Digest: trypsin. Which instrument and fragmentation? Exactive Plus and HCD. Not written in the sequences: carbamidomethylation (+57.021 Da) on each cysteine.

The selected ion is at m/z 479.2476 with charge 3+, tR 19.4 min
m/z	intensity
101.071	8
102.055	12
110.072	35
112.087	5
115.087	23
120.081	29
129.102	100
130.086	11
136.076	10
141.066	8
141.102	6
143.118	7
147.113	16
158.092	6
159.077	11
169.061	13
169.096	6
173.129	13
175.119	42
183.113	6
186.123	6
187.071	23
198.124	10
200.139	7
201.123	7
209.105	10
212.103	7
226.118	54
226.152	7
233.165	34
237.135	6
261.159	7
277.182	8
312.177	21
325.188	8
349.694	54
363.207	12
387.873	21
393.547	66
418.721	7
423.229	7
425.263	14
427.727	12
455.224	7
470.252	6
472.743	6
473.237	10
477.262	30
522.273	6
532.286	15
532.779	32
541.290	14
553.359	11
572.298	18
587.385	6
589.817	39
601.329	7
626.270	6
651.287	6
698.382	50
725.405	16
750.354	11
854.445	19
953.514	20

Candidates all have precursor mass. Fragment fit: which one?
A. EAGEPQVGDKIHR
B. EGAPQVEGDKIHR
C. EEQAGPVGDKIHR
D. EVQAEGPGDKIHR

Selected: B, EGAPQVEGDKIHR. Ion types: b and y; matched: 8 for A, 14 for B, 7 for C and 7 for D.

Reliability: 0.99
Identified fragments:
imm. Q	101.071
a1	102.055
imm. H	110.072
imm. R-NH3	112.087
y1-NH3	158.092
a2	159.077
b2-H2O	169.061
y1	175.119
b2	187.071
internal GAP	226.118
y4++	277.182
y2	312.177
internal PQV	325.188
y6++	363.207
y10+++	393.547
y7-H2O++	418.721
y3	425.263
y7++	427.727
y8++	477.262
y9-H2O++	532.286
y9-NH3++	532.779
y9++	541.290
y4	553.359
y10++	589.817
y6	725.405
y7	854.445
y8	953.514